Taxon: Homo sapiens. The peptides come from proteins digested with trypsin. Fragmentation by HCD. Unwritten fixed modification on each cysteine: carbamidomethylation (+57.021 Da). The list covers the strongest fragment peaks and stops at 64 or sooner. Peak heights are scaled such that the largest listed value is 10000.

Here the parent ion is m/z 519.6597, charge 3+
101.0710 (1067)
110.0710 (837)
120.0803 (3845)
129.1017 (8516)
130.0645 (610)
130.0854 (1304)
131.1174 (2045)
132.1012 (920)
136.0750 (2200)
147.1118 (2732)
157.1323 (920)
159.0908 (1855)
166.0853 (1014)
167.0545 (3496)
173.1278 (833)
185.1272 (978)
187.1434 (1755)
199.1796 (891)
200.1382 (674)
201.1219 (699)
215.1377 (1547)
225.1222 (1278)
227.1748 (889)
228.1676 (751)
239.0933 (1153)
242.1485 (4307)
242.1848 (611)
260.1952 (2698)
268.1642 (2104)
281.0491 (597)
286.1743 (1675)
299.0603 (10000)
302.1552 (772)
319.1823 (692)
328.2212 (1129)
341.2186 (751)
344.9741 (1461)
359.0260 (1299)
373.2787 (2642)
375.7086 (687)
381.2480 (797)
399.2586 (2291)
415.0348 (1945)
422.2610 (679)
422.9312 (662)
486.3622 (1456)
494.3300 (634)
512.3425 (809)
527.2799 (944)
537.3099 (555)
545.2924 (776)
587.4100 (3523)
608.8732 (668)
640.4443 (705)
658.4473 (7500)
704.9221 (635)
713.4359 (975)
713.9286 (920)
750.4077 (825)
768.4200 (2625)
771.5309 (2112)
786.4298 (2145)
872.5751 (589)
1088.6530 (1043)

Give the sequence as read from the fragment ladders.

Neutral precursor mass: 1555.957 Da, from m/z 519.6597 at charge 3+.

y series, C-terminal end first, starting from the mass of water plus a proton (19.018):
y1 147.1118: +128.0940 = K
y2 260.1952: +113.0834 = L/I
y3 373.2787: +113.0835 = L/I
y4 486.3622: +113.0835 = L/I
y5 587.4100: +101.0478 = T
y6 658.4473: +71.0373 = A
y7 771.5309: +113.0836 = L/I
y8 872.5751: +101.0442 = T
y10 1088.6530: +216.0779 = a gap that could be D + T, or E + S
MH+ exceeds the last y ion by 468.31, corresponding to an unread stretch

b ladder, read from the N-terminal end, beginning with a proton (1.007):
b2 242.1485: +241.1412 = a gap that could be L/I + Q
b3 341.2186: +99.0701 = V
b 786.4298: +445.2112 = an unread stretch

Across the two ladders, b 341.2186 to the complement of y 1088.6530: 128.10 = K

Together the steps give [gap 241.1412]VK[gap 216.0779]TLATLLLK, with each open stretch written as its mass. Read L as L or I.

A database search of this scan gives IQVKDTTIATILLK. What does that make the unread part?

The gap of 241.1412 is IQ, calculated 241.143.
The gap of 216.0779 is DT, calculated 216.075.
Calculated mass 1555.955 Da; observed 1555.957 Da.

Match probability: 99%
Fragment assignments: 129.1017 = y1-H2O, 658.4473 = y6, 242.1485 = b2, 587.4100 = y5, 147.1118 = y1, 260.1952 = y2, 373.2787 = y3, 768.4200 = b7-H2O, 399.2586 = int(IATI), 786.4298 = b7, 771.5309 = y7, 268.1642 = int(TIA-H2O), 187.1434 = y3++, 286.1743 = int(TIA), 486.3622 = y4, 130.0854 = y1-NH3, 225.1222 = b2-NH3, 328.2212 = int(TIL), 101.0710 = imm Q, 1088.6530 = y10, 713.4359 = y13-H2O++, 713.9286 = y13-NH3++, 341.2186 = b3, 608.8732 = y11++, 242.1848 = y2-H2O, 872.5751 = y8